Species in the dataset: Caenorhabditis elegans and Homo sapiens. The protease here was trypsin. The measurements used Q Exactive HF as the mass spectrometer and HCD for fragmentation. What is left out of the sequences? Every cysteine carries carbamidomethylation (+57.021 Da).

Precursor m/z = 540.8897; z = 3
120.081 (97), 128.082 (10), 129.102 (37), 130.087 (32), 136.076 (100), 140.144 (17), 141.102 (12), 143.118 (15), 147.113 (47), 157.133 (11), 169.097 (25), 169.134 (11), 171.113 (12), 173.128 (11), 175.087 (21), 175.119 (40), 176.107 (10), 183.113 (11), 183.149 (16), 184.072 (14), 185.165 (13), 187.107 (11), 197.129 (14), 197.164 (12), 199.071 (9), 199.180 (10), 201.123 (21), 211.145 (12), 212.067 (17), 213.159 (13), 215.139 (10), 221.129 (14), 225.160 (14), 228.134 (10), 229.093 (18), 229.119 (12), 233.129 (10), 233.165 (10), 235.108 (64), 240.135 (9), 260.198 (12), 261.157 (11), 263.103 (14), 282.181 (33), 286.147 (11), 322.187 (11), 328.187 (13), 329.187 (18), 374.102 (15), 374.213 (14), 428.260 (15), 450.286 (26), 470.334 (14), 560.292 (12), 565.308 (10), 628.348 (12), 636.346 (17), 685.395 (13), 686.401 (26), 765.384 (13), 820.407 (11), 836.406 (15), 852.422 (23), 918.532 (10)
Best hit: DFEDM[Oxidation]M[Oxidation]PYWAQR
Chance of being right: 90%
Could also be: none close
Modifications: oxidation on M5 and oxidation on M6
Theoretical neutral mass: 1619.6385 Da
Explained intensity: 30%
Organism: Caenorhabditis elegans
Observed mass: 1619.647 Da
Order not shown by the fragments: D1-F2, E3-M6, P7-Y8, A10-Q11
Annotated peaks: immonium F (120.081) | immonium Y (136.076) | y1+ (175.119) | a2+ (235.108) | b2+ (263.103) | y2-NH3+ (286.147) | y3+ (374.213) | y4+ (560.292) | y6+ (820.407)